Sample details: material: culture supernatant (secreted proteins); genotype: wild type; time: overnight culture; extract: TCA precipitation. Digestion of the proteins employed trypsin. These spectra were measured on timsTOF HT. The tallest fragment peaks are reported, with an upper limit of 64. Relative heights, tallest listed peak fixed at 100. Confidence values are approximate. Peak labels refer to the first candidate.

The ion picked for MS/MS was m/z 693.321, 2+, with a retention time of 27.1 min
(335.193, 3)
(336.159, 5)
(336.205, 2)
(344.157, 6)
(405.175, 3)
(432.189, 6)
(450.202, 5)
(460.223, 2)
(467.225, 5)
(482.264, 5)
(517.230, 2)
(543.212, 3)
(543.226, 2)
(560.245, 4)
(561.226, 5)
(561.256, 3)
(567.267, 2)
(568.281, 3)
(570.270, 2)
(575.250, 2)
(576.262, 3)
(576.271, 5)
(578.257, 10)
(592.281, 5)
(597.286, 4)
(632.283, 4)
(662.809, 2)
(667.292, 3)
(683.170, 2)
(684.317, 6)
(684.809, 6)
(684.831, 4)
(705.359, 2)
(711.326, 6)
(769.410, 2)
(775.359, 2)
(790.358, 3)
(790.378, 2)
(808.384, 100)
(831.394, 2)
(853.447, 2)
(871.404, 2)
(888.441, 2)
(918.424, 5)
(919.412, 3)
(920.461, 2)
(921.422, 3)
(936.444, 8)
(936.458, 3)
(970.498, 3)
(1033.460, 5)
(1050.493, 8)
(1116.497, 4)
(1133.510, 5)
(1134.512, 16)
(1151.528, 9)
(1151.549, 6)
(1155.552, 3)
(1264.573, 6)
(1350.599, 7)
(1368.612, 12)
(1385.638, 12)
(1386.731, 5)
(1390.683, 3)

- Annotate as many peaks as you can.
  808.384 y7 | 1134.512 y10-NH3 | 1385.638 precursor | 578.257 b5 | 1151.528 y10 | 1050.493 y9 | 936.444 y8 | 711.326 y6 | 432.189 b4-H2O | 344.157 internal-TNQ | 684.317 precursor-H2O++ | 684.809 precursor-NH3++ | 482.264 y4 | 450.202 b4 | 918.424 y8-H2O | 576.271 y10++ | 336.159 b3 | 1033.460 y9-NH3 | 561.226 b5-NH3 | 1133.510 y10-H2O | 597.286 y5 | 560.245 b5-H2O | 919.412 y8-NH3 | 335.193 y3 | 575.250 internal-PNDFT | 790.378 y7-H2O | 517.230 y9-NH3++ | 567.267 y10-H2O++

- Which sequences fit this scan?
  SFTNQPNDFTSK
ID confidence: 99%

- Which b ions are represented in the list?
  b3, b4 and b5.

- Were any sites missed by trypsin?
  None present.

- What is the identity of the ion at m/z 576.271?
  The peak at m/z 576.271 is assigned to y10++, which represents the last 10 residues (TNQPNDFTSK), charge 2+.